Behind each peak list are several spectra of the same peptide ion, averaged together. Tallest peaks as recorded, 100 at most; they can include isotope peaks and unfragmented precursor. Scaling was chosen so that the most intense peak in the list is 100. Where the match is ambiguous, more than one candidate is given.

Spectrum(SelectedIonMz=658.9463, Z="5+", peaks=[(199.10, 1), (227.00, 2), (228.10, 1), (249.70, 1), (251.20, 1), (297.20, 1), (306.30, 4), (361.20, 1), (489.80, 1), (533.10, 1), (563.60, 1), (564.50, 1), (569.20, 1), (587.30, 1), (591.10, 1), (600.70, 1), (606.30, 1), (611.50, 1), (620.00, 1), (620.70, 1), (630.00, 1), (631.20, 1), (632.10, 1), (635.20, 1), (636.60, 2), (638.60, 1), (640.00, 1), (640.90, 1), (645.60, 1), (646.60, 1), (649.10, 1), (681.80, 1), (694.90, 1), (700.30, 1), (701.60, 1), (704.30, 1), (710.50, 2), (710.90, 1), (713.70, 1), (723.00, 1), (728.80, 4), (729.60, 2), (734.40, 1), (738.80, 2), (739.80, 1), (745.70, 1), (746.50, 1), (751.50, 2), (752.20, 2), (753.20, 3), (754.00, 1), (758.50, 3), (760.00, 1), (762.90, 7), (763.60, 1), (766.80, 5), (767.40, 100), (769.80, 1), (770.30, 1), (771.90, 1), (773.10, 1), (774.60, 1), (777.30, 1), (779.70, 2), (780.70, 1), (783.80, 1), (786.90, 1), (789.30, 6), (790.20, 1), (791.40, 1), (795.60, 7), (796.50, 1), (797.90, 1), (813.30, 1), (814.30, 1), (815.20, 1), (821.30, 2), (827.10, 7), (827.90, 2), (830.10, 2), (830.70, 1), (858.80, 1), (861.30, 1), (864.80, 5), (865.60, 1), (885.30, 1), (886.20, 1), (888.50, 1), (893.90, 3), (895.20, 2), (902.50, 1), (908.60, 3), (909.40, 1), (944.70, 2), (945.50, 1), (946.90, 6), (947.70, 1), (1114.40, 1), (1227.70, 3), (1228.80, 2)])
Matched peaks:
306.30: y5++
728.80: y12++
779.70: y13++
893.90: y15++
751.50: y19+++
789.30: y20+++
827.10: y21+++
864.80: y22+++
753.20: b14++
795.60: b8-H2O
908.60: b9-H2O
796.50: b8-H2O isotope
909.40: b9-H2O isotope
Interpretation: LLGGLDMLILNHITQTTMSLFHDDIHSVR, confident
Modifications: none
Explained intensity: 20%
Protein: 11-beta-hydroxysteroid dehydrogenase 1 (Hsd11b1, P16232)
Order not shown by the fragments: L1-M7, N11-T14, Q15-T16, M18-D24, I25-R29

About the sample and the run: The sample was sourced from Rattus norvegicus. The method of fragmentation was CID. Expect fragment mass errors of up to 0.5 m/z.